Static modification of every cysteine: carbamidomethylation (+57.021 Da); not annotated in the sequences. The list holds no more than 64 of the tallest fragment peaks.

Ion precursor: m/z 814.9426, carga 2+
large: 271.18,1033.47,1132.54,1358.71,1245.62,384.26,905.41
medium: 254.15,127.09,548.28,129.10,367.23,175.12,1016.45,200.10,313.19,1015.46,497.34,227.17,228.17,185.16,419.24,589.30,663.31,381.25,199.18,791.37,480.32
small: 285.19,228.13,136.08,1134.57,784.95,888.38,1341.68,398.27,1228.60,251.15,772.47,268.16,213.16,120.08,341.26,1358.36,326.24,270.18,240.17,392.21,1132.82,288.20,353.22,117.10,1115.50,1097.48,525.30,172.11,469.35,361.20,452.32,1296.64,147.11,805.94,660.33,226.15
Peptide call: VK[Carbamyl]LLVQNQDEMIR (fair) or [Carbamyl]-VKLLVQNQDEMIR (speculative)
Too few site-determining ions to place the modification firmly.
Species: Dreissena polymorpha
Peak identities (best match): b2 at 271.18; y8 at 1033.47; y9 at 1132.54; y11 at 1358.71; y10 at 1245.62; b3 at 384.26; y7 at 905.41; b2-NH3 at 254.15; y4 at 548.28; b3-NH3 at 367.23; y1 at 175.12; y8-NH3 at 1016.45; y8-H2O at 1015.46; b4 at 497.34; internal LL at 227.17; internal LV-CO at 185.16; y3 at 419.24; y5 at 663.31; internal LL-CO at 199.18; y6 at 791.37; b4-NH3 at 480.32; internal K[Carbamyl]L at 285.19; internal VQ at 228.13; y7-NH3 at 888.38; b11 at 1341.68; internal K[Carbamyl]LL at 398.27; y10-NH3 at 1228.60; internal LV at 213.16; internal LLV at 326.24; y2 at 288.20; y9-NH3 at 1115.50; parent-H2O++ at 805.94

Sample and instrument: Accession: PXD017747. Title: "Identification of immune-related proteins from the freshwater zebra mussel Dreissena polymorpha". The sample was taken from Dreissena polymorpha. Digested with trypsin. Measurements were performed with Q Exactive HF as the instrument.